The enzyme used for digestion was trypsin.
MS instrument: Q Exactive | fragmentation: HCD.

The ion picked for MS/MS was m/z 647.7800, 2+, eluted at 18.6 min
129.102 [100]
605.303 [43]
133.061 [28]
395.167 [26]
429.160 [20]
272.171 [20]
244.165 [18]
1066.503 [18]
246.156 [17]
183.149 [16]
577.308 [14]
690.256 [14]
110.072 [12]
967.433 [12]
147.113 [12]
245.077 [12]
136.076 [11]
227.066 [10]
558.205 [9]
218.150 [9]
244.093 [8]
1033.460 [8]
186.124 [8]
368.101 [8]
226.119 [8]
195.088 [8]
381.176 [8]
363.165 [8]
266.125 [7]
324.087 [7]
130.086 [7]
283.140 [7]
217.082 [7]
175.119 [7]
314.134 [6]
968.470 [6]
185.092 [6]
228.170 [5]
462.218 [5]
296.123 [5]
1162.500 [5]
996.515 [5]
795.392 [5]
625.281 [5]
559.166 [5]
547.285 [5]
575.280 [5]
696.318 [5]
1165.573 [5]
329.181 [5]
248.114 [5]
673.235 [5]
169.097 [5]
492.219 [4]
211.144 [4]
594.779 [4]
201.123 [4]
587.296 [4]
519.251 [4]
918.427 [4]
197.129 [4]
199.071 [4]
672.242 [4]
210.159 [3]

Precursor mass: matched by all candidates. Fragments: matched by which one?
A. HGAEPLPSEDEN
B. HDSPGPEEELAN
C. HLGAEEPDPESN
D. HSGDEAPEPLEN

Candidate A: HGAEPLPSEDEN. A count of matched b and y ions gives 10 for A, 2 for B, 2 for C and 3 for D.

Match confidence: 99%
Ions assigned: {"605.303": "b6", "133.061": "y1", "395.167": "b4", "429.160": "PSED internal", "577.308": "a6", "690.256": "y6", "110.072": "immonium H", "245.077": "y2-NH3", "558.205": "PSEDE internal", "244.093": "y2-H2O", "1033.460": "b10", "195.088": "b2", "266.125": "b3", "314.134": "PSE internal", "296.123": "PSE-H2O internal", "1162.500": "b11", "248.114": "b3-H2O", "673.235": "y6-NH3", "492.219": "b5", "587.296": "b6-H2O", "918.427": "b9", "672.242": "y6-H2O"}